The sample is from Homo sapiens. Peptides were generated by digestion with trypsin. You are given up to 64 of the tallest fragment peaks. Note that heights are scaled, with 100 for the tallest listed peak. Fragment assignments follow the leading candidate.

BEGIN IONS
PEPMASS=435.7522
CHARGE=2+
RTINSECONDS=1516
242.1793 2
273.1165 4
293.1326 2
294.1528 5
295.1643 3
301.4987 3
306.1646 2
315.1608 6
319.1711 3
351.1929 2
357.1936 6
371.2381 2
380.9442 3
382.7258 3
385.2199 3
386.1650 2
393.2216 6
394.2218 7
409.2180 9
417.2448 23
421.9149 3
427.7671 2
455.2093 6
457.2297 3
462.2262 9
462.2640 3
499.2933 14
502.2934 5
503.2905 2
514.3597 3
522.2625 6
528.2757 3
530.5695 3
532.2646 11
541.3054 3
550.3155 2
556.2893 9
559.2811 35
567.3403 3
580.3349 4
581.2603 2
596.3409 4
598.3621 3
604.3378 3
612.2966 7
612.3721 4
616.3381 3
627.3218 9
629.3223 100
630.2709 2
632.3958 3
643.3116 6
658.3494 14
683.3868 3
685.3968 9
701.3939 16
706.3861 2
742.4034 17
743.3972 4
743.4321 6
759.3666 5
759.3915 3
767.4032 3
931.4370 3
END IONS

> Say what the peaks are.
b2 at 242.1793; y5-H2O++ at 306.1646; y5++ at 315.1608; y3 at 417.2448; PDLE internal at 455.2093; y4 at 532.2646; b5-NH3 at 550.3155; b5 at 567.3403; y5-NH3 at 612.2966; y5 at 629.3223; y6 at 742.4034

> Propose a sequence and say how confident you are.
KLPDLER
Estimated probability: 0.99